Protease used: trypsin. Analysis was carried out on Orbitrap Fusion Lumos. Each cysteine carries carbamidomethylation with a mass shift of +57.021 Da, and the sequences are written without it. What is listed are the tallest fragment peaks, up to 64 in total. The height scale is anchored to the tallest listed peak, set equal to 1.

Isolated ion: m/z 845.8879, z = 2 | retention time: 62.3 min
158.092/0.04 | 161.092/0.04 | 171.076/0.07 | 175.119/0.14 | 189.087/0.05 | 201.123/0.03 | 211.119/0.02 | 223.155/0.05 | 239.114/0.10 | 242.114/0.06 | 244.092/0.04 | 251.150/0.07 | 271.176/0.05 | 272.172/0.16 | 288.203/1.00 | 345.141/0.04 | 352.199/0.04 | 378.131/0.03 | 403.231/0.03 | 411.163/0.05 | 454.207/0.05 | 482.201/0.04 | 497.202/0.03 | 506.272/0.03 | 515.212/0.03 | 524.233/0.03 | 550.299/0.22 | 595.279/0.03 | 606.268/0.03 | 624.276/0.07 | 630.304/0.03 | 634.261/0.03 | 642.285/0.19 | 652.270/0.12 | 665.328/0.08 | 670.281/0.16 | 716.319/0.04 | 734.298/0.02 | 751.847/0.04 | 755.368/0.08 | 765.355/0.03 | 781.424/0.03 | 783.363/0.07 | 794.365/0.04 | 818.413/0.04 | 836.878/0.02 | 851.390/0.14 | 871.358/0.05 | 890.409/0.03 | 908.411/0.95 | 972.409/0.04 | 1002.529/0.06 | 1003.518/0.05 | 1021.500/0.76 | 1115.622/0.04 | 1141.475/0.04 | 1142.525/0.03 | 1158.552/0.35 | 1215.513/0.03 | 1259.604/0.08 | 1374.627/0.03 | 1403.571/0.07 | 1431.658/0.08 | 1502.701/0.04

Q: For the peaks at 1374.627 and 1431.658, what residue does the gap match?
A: The step is 57.031; glycine (G) has residue mass 57.021 and matches it.

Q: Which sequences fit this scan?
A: STAGDTHLGGEDFDLR, almost certain, 99%

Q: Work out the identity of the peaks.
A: 288.203 is y2; 908.411 is y8; 1021.500 is y9; 1158.552 is y10; 550.299 is y4; 642.285 is a7; 670.281 is b7; 175.119 is y1; 851.390 is y7; 652.270 is b7-18; 239.114 is int TH; 1431.658 is y13; 1259.604 is y11; 755.368 is a8; 665.328 is y5; 1403.571 is b14; 171.076 is b2-18; 251.150 is int HL; 783.363 is b8; 242.114 is b3-18; 411.163 is int GDTH; 223.155 is int HL-28; 271.176 is y2-17; 189.087 is b2; 1141.475 is b12; 1502.701 is y14; 352.199 is int THL; 345.141 is int TAGD; 158.092 is y1-17; 794.365 is y6; 751.847 is y14(2+); 244.092 is int AGD; 161.092 is a2; 515.212 is b6-18; 630.304 is y11(2+); 890.409 is y8-18; 765.355 is b8-18; 403.231 is y3; 378.131 is int DFD; 1374.627 is y12; 211.119 is int TH-28; 836.878 is precursor-18(2+)

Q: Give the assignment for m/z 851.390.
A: m/z 851.390 is identified as y7, representing the last 7 residues (GEDFDLR), charge 1+.

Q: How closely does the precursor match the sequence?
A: The theoretical value, m/z 845.8870, yields a relative error of +1.1 ppm.

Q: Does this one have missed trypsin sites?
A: No.

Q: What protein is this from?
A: Uncharacterized protein (g.27094, A0A1B6F5Q6, Cuerna arida), residues 220 to 235.